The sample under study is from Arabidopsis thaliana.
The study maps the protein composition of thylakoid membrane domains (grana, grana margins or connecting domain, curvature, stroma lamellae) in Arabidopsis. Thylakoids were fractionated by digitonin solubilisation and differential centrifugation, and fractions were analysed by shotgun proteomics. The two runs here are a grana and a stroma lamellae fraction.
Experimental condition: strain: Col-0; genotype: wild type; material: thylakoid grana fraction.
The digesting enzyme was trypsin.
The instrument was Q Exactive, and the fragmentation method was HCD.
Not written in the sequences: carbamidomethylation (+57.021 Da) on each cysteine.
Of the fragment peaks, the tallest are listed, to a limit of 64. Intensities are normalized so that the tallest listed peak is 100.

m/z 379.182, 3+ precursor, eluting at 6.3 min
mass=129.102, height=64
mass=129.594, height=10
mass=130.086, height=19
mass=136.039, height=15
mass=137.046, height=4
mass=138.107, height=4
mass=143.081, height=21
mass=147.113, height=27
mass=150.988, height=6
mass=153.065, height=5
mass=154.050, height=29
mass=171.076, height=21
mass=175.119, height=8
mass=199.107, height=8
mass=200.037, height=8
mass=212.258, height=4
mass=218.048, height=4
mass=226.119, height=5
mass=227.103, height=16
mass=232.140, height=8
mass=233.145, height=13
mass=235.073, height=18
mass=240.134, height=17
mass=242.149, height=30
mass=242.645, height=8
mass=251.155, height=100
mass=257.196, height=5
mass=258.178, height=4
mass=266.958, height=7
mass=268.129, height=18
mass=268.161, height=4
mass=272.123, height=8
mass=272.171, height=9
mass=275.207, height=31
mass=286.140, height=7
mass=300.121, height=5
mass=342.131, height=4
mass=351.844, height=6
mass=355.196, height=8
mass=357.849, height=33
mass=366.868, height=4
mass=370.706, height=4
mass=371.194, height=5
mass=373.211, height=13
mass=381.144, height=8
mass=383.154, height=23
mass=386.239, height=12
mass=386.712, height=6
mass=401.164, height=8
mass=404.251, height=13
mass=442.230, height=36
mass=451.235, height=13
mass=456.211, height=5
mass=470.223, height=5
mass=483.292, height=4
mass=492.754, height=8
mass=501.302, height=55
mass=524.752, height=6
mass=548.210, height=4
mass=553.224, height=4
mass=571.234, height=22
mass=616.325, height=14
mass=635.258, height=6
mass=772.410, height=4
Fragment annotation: y1 +K at 147.113; y2 +K at 275.207; y2^2 at 138.107; y3 +E at 404.251; y4 +P at 501.302; y4^2 at 251.155; y5 +D at 616.325; y6 +K[Formyl] at 772.410; y6^2 at 386.712; y7^2 +E at 451.235; y8^2 +M[Oxidation] at 524.752; b2 +SM[Oxidation] at 235.073; y1-H2O at 129.102; y1-NH3 at 130.086; y2-H2O at 257.196; y2-NH3 at 258.178; y2-NH3^2 at 129.594; y3-H2O at 386.239; y4-H2O at 483.292; y4-H2O^2 at 242.149; y4-NH3^2 at 242.645; y7-H2O^2 at 442.230; y8-CH4SO^2 at 492.754; b2-CH4SO at 171.076; b3-CH4SO at 300.121; b4-CH4SO at 456.211; b5-CH4SO at 571.234; parent-CH4SO^3 at 357.849; PE-CO internal at 199.107; PE internal at 227.103; EK[Formyl]-H2O internal at 268.129; K[Formyl]D internal at 272.123; EK[Formyl] internal at 286.140; DPE internal at 342.131; PEK internal at 355.196; EK[Formyl]D-H2O internal at 383.154; EK[Formyl]D internal at 401.164; DPEK internal at 470.223
Candidate: SM[Oxidation]EK[Formyl]DPEKK
ID confidence: highly likely
Mods: oxidation on M2 and formylation on K4 | Chemical formula: C46H78N12O19S | Theoretical neutral mass: 1134.5227 Da | Intensity explained: 76% | Protein match: Chlorophyll a-b binding protein 6, chloroplastic (LHCA1, Q01667) | Protein positions: 157-165 | Precursor neutral mass: 1134.524 Da